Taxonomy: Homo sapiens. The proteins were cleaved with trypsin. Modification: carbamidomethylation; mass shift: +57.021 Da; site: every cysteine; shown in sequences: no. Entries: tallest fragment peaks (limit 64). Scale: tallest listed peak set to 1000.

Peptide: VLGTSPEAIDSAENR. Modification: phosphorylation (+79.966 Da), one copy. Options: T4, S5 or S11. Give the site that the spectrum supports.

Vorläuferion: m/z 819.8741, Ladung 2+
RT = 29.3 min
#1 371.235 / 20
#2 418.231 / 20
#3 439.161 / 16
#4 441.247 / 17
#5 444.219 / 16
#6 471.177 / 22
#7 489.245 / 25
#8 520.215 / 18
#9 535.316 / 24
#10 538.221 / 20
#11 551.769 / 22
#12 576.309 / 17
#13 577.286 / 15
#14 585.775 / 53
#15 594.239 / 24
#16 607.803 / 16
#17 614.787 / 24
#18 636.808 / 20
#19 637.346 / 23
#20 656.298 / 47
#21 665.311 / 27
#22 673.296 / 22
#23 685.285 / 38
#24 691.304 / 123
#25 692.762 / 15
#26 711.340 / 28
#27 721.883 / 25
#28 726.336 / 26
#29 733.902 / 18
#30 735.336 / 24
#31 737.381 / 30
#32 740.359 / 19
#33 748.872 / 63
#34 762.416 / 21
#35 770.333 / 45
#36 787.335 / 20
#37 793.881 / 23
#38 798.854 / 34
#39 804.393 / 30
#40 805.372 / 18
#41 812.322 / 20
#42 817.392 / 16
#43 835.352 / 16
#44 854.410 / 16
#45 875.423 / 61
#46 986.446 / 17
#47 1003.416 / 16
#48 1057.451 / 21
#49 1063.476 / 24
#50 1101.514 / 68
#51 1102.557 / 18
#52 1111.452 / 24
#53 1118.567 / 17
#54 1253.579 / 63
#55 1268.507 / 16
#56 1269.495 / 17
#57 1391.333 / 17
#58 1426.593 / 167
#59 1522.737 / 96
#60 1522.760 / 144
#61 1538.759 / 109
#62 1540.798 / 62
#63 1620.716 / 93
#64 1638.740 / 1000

The signal assigned to b4 at 371.235 and y11 at 1268.507 is compatible with S5 and not with T4. S5 accounts for y6 at 691.304, y8 at 875.423 and y10 at 1101.514, which S11 cannot do. The modification is on S5: VLGTS[Phospho]PEAIDSAENR.

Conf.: secure, 99%
Identified fragments:
  371.24 b4
  439.16 int LGTS[Phospho]
  489.25 y4
  520.22 b5-H2O
  538.22 b5
  585.78 y11-H3PO4^2
  673.30 y6-H2O
  685.29 y12^2
  691.30 y6
  737.38 b8-H3PO4
  770.33 y14^2
  804.39 y7
  835.35 b8
  875.42 y8
  986.45 y9-H2O
  1063.48 b10
  1101.51 y10
  1268.51 y11
  1426.59 y13
  1638.74 precursor